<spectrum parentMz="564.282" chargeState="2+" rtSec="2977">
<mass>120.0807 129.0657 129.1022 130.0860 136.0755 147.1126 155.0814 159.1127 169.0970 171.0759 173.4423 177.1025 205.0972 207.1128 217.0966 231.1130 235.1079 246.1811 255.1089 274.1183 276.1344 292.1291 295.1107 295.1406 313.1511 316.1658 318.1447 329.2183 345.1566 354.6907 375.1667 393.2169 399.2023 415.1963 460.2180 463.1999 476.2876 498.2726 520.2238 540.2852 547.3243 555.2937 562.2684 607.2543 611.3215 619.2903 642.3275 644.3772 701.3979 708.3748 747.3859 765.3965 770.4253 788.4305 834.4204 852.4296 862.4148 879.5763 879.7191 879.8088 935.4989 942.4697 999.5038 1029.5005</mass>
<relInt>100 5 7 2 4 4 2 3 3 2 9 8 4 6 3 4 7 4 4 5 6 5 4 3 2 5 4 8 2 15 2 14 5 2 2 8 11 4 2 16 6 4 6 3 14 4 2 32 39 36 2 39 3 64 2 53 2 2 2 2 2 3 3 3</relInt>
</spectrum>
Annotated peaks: 147.1126 (y1 +K), 246.1811 (y2 +V), 393.2169 (y3 +M[+15.9949]), 540.2852 (y4 +F), 611.3215 (y5 +A), 708.3748 (y6 +P), 354.6907 (y6++), 765.3965 (y7 +G), 852.4296 (y8 +S), 999.5038 (y9 +F), 129.0657 (b2 +AG), 276.1344 (b3 +F), 129.1022 (y1-H2O), 130.0860 (y1-NH3), 329.2183 (y3-CH4SO), 476.2876 (y4-CH4SO), 547.3243 (y5-CH4SO), 644.3772 (y6-CH4SO), 701.3979 (y7-CH4SO), 788.4305 (y8-CH4SO), 834.4204 (y8-H2O), 935.4989 (y9-CH4SO), 345.1566 (b4-H2O), 155.0814 (internal-GP), 169.0970 (internal-PA), 177.1025 (internal-GF-CO), 205.0972 (internal-GF), 207.1128 (internal-FS-CO), 217.0966 (internal-FS-H2O), 235.1079 (internal-FS), 274.1183 (internal-GFS-H2O), 292.1291 (internal-GFS), 295.1107 (internal-FM[+15.9949]), 313.1511 (internal-SGPA), 316.1658 (internal-PAF), 463.1999 (internal-PAFM[+15.9949]), 562.2684 (internal-PAFM[+15.9949]V), 120.0807 (immonium F)
Sequences that fit:
1. AGFSGPAFM[+15.9949]VK - 99%
Theoretical neutral mass: 1126.5481 Da; Explained intensity: 87%; Backbone bonds with an ion: 9 of 10; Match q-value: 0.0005; Source protein: ATP-binding cassette sub-family C member 5 (ABCC5, O15440); Residues: 192-202; Species: Homo sapiens; Precursor neutral mass: 1126.549 Da; Residues whose order the peaks leave open: A1-G2

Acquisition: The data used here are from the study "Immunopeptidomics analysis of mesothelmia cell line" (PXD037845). The sample was obtained from Homo sapiens. The experiment did not involve protease digestion of the sample. Run on Orbitrap Fusion.